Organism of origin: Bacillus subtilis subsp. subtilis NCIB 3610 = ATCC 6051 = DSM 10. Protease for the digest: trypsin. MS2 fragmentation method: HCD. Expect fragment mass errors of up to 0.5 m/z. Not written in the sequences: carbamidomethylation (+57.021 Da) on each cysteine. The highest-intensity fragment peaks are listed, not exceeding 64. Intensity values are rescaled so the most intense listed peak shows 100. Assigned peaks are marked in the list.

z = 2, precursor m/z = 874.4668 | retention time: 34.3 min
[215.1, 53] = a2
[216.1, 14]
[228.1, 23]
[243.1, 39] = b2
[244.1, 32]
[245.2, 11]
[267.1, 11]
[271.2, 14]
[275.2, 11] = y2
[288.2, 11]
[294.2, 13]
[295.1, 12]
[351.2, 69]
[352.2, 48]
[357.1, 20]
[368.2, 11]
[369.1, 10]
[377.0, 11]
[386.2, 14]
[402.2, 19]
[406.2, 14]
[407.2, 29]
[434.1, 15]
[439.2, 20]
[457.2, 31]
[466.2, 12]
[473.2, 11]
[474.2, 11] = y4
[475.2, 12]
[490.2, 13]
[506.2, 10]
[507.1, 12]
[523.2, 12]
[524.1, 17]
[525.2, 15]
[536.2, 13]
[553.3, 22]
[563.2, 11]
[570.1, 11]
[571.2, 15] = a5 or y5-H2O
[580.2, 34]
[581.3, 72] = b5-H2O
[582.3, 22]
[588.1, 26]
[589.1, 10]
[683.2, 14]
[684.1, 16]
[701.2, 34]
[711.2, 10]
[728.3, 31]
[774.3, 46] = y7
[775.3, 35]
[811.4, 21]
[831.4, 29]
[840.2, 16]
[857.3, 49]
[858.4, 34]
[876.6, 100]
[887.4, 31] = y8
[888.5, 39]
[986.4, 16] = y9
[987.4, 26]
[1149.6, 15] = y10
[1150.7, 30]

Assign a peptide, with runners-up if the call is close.
EILNEYVIGQDQAKK
Posterior probability: 0.99